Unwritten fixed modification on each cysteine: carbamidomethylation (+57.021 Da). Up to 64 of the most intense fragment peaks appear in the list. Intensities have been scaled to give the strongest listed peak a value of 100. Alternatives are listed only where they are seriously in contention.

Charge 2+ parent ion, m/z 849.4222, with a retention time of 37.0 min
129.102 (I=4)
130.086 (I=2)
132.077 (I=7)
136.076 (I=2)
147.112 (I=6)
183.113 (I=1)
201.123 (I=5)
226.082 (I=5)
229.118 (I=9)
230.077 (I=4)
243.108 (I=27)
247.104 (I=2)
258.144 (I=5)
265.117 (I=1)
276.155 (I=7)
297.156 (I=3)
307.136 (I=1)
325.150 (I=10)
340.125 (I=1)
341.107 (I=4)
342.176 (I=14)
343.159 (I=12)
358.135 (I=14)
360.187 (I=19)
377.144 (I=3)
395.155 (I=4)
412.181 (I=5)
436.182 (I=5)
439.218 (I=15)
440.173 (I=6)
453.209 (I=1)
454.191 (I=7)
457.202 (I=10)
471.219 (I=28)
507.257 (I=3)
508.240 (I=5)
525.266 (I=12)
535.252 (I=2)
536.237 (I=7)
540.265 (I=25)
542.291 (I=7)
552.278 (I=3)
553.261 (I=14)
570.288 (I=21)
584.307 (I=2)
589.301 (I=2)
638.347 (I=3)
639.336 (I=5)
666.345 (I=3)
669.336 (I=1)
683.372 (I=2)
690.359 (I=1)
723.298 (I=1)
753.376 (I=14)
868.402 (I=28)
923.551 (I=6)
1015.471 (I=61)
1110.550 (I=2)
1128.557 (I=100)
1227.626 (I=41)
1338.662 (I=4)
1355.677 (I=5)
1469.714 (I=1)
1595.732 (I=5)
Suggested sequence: LDNQVLFDNVTYEK, 0.99
Modified residues: none | Error: -0.6 ppm | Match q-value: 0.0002 | Order not fixed by the main ion series: L1-D2
Fragment ions: 147.112 y(1), 276.155 y(2), 439.218 y(3), 540.265 y(4), 639.336 y(5), 753.376 y(6), 868.402 y(7), 1015.471 y(8), 508.240 y(8)^2, 1128.557 y(9), 1227.626 y(10), 1355.677 y(11), 1469.714 y(12), 229.118 b(2), 343.159 b(3), 471.219 b(4), 570.288 b(5), 683.372 b(6), 129.102 y(1)-H2O, 130.086 y(1)-NH3, 258.144 y(2)-H2O, 1110.550 y(9)-H2O, 1338.662 y(11)-NH3, 669.336 y(11)-H2O^2, 325.150 b(3)-H2O, 453.209 b(4)-H2O, 454.191 b(4)-NH3, 552.278 b(5)-H2O, 553.261 b(5)-NH3, 666.345 b(6)-NH3, 201.123 a(2), 542.291 a(5), 230.077 internal-DN, 243.108 internal-NQ, 265.117 internal-TY, 342.176 internal-NQV, 358.135 internal-DNQ, 377.144 internal-FDN, 457.202 internal-DNQV, 136.076 immonium Y

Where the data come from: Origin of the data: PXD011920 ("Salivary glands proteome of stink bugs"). Recorded for this sample: material: salivary glands (mature females); extract: soluble protein, trypsin digest. The peptides result from digestion with trypsin. The spectra were recorded on Q Exactive Plus.